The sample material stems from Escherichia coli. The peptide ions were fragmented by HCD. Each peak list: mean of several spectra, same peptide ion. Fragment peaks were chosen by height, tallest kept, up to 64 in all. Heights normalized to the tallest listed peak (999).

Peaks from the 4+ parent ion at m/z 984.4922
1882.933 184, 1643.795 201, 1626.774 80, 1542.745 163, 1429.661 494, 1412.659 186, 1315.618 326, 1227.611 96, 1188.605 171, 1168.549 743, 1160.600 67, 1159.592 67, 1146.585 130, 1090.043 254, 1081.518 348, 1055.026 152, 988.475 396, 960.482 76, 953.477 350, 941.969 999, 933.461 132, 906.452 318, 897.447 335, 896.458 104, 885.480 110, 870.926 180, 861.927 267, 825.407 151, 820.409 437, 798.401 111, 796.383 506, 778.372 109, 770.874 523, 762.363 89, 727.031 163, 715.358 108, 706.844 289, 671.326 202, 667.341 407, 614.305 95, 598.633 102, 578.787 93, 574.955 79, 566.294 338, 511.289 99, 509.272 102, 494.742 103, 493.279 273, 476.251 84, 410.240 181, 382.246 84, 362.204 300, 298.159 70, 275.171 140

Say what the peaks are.
941.969 is b18^2, 1168.549 is y12, 770.874 is b14^2, 796.383 is y8, 1429.661 is y14, 820.409 is b15^2, 667.341 is y7, 988.475 is b8, 1081.518 is y11, 566.294 is y6, 897.447 is b17-H2O^2, 1315.618 is y13, 906.452 is b17^2, 362.204 is y4, 706.844 is b13^2, 861.927 is b16-H2O^2, 1090.043 is b21^2, 671.326 is b12^2, 1643.795 is y16, 1882.933 is b18, 410.240 is int(PQAI), 870.926 is b16^2, 1188.605 is b23-NH3^2, 1542.745 is y15, 727.031 is b21^3, 825.407 is b7, 275.171 is y3, 933.461 is b18-NH3^2, 1146.585 is b22^2, 798.401 is b23^3, 778.372 is y8-H2O, 494.742 is b8^2, 509.272 is y5, 511.289 is int(PQAIT), 1227.611 is b11, 614.305 is b11^2, 578.787 is b10^2, 762.363 is b14-NH3^2, 476.251 is int(TLNF), 1626.774 is y16-NH3, 960.482 is a8

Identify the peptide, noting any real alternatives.
HAHLTHQYPAANAQVTAAPQAITLNFSEGVETGFSGAK
Assignment confidence: 0.99